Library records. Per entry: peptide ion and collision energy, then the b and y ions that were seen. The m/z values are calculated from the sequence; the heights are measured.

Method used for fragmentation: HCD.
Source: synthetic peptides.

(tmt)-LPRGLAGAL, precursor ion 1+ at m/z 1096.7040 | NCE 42
132.102 (rel. int. 2) (y(1))
203.139 (rel. int. 2) (y(2))
260.160 (rel. int. 2) (y(3))
331.198 (rel. int. 1) (y(4))
343.254 (rel. int. 100) (b(1))
440.307 (rel. int. 4) (b(2))
596.408 (rel. int. 8) (b(3))
653.430 (rel. int. 2) (b(4))
657.404 (rel. int. 1) (y(7))
754.457 (rel. int. 16) (y(8))
766.514 (rel. int. 1) (b(5))
894.572 (rel. int. 2) (b(7))
965.609 (rel. int. 3) (b(8))

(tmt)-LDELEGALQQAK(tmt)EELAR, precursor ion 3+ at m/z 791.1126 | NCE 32
175.119 (rel. int. 100) (y(1))
458.281 (rel. int. 100) (b(2))
771.944 (rel. int. 100) (y(12)++)
957.528 (rel. int. 100) (y(15)++)

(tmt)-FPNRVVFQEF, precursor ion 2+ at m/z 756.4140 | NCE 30
166.086 (rel. int. 13) (y(1))
295.129 (rel. int. 5) (y(2))
377.239 (rel. int. 90) (b(1))
422.256 (rel. int. 8) (b(5)++)
423.187 (rel. int. 5) (y(3))
471.790 (rel. int. 17) (b(6)++)
545.324 (rel. int. 17) (b(7)++)
568.298 (rel. int. 1) (y(9)++)
570.256 (rel. int. 4) (y(4))
588.334 (rel. int. 3) (b(3))
609.353 (rel. int. 50) (b(8)++)
673.875 (rel. int. 100) (b(9)++)
744.435 (rel. int. 3) (b(4))
843.504 (rel. int. 2) (b(5))
924.494 (rel. int. 1) (y(7))
942.572 (rel. int. 7) (b(6))
1038.537 (rel. int. 1) (y(8))
1089.641 (rel. int. 7) (b(7))
1135.589 (rel. int. 62) (y(9))
1217.699 (rel. int. 4) (b(8))

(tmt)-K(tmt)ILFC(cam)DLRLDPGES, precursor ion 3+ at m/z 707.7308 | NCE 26
294.218 (rel. int. 4) (b(1)++)
350.760 (rel. int. 12) (b(2)++)
389.167 (rel. int. 38) (y(4))
407.302 (rel. int. 27) (b(3)++)
480.836 (rel. int. 12) (b(4)++)
560.851 (rel. int. 4) (b(5)++)
618.365 (rel. int. 100) (b(6)++)
867.013 (rel. int. 35) (b(10)++)
886.463 (rel. int. 27) (y(8))
1308.589 (rel. int. 4) (y(11))